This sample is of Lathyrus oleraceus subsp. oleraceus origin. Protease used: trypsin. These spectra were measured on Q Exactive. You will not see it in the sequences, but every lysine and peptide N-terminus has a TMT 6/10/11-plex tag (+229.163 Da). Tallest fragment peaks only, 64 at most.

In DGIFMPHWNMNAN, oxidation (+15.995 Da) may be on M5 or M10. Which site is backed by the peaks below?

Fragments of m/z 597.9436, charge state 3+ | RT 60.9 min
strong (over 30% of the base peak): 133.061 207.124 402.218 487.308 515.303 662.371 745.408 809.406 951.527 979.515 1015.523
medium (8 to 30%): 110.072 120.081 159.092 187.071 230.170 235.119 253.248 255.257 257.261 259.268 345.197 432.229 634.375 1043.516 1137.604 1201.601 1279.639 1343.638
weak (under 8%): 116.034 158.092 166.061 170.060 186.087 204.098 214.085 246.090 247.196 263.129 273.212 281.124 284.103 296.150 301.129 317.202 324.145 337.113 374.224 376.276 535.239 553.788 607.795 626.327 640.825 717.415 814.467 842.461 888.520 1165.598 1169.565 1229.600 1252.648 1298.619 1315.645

The modification resides on M5; written in full, DGIFM(+15.99)PHWNMNAN. The observation of b5+ at 809.406, b7+ at 1043.516 and b9+ at 1343.638 is consistent with M5 and inconsistent with M10.

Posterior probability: 99%
Peak assignments: y1+ at 133.061, y2+ at 204.098, b1+ at 345.197, b2+ at 402.218, b3+ at 515.303, b4+ at 662.371, b5+ at 809.406, b7+ at 1043.516, b8+ at 1229.600, b9+ at 1343.638, y1-NH3+ at 116.034, y2-H2O+ at 186.087, y2-NH3+ at 187.071, b5-CH4SO+ at 745.408, b6-CH4SO+ at 842.461, b7-CH4SO+ at 979.515, b8-CH4SO+ at 1165.598, b9-CH4SO+ at 1279.639, a1+ at 317.202, a2+ at 374.224, a3+ at 487.308, a4+ at 634.375, a7+ at 1015.523, a8+ at 1201.601, a9+ at 1315.645, internal PH-CO at 207.124, internal PH at 235.119, internal NM at 246.090, internal HW-CO at 296.150, internal WN at 301.129, internal HW at 324.145, internal PHWN at 535.239, imm H at 110.072, imm F at 120.081, imm W at 159.092, intact tag at 230.170